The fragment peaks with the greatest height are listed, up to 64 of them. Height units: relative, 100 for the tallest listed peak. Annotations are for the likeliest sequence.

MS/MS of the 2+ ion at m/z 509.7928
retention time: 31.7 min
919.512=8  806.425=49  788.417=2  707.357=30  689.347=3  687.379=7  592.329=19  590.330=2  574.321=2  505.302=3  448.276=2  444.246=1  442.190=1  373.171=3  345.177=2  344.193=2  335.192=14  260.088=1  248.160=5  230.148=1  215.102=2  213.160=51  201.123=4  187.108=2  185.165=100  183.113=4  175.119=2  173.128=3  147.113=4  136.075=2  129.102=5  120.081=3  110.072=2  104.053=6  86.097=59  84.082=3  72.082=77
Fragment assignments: 72.082 [imm V]; 84.082 [imm K-NH3]; 86.097 [imm L/I]; 129.102 [y1-H2O]; 147.113 [y1]; 173.128 [LS-CO internal]; 183.113 [LS-H2O internal]; 185.165 [a2]; 187.108 [VD-CO internal]; 201.123 [LS internal]; 213.160 [b2]; 215.102 [VD internal]; 230.148 [y2-H2O]; 248.160 [y2]; 260.088 [DSG internal]; 335.192 [y3]; 345.177 [y7-H2O^2]; 373.171 [DSGL internal]; 448.276 [y4]; 505.302 [y5]; 574.321 [y6-H2O]; 592.329 [y6]; 689.347 [y7-H2O]; 707.357 [y7]; 788.417 [y8-H2O]; 806.425 [y8]; 919.512 [y9]
Assignment: VLVDSGLSTK
Assignment confidence: 0.99
Elemental formula: C44H79N11O16
Monoisotopic mass: 1017.5706 Da
Precursor error: +0.4 ppm
Backbone bonds with an ion: 9 of 9
Stretches of unproven order: none

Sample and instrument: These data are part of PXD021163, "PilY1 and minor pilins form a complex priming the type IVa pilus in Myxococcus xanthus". Sample origin: Myxococcus xanthus DK 1622. Conditions of this sample: strain: DK1622 derivative. Peptides were generated by digestion with trypsin. Tandem mass spectra were obtained on Q Exactive.